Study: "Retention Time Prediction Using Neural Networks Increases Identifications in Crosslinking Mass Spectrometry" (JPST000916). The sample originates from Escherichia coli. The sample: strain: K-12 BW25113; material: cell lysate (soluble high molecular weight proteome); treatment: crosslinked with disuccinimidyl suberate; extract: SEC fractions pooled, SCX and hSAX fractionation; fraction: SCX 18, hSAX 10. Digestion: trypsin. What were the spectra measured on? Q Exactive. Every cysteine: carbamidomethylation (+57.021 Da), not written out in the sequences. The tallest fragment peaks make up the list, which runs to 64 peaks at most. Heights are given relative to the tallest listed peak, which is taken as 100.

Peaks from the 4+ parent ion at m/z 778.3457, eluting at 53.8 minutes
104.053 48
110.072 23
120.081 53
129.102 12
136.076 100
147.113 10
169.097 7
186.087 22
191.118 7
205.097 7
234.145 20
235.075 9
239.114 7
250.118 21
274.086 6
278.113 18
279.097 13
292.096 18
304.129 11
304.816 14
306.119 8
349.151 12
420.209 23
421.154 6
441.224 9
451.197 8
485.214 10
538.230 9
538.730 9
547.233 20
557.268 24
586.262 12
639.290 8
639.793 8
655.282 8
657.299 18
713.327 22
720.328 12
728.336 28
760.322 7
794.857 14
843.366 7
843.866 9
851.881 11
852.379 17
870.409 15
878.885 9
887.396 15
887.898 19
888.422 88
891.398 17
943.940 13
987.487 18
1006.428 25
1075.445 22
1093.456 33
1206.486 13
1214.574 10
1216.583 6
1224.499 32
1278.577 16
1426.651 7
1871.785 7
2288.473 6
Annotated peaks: 104.053 -> immonium M, 110.072 -> immonium H, 120.081 -> immonium F, 129.102 -> y1-H2O, 136.076 -> immonium Y, 147.113 -> y1, 169.097 -> internal-PA, 186.087 -> internal-AN, 191.118 -> a2, 205.097 -> internal-FG, 234.145 -> y2, 235.075 -> internal-SM[Oxidation], 239.114 -> internal-HT, 250.118 -> internal-NY-CO, 274.086 -> internal-GSM[Oxidation]-H2O, 278.113 -> internal-NY, 279.097 -> internal-YD, 292.096 -> internal-GSM[Oxidation], 349.151 -> internal-ANY, 420.209 -> y4, 485.214 -> b4, 538.230 -> b10-H2O^2+, 538.730 -> b10-H2O^2+ iso1, 547.233 -> b10^2+, 557.268 -> y5, 586.262 -> b5, 639.290 -> b6-H2O, 639.793 -> y12^2+, 655.282 -> internal-PAYHGE, 657.299 -> b6, 713.327 -> y13^2+, 720.328 -> y6, 728.336 -> b7, 794.857 -> y14^2+, 843.366 -> b15^2+, 843.866 -> b15^2+ iso1, 851.881 -> y15^2+, 852.379 -> y15^2+ iso1, 870.409 -> y8-H2O, 878.885 -> y16-NH3^2+, 887.396 -> y16^2+, 887.898 -> y16^2+ iso1, 888.422 -> y8, 891.398 -> b8, 943.940 -> y17^2+, 987.487 -> y9, 1006.428 -> b9, 1075.445 -> b10-H2O, 1093.456 -> b10, 1206.486 -> b11-H2O, 1214.574 -> y12-CH4SO, 1224.499 -> b11, 1278.577 -> y12
What it could be:
* AFEHTAAYDSMIANYFGSM[Oxidation]VPAYHGESK (confidence 0.99)
Mods: oxidation on M19; Elemental formula: C139H196N34O44S2; Precursor error: -1.6 ppm; Share of listed intensity explained: 92%; Protein's organism: Escherichia coli; Residues the ladder does not order: A1-H4, G17-M19, P21-A22, G25-E26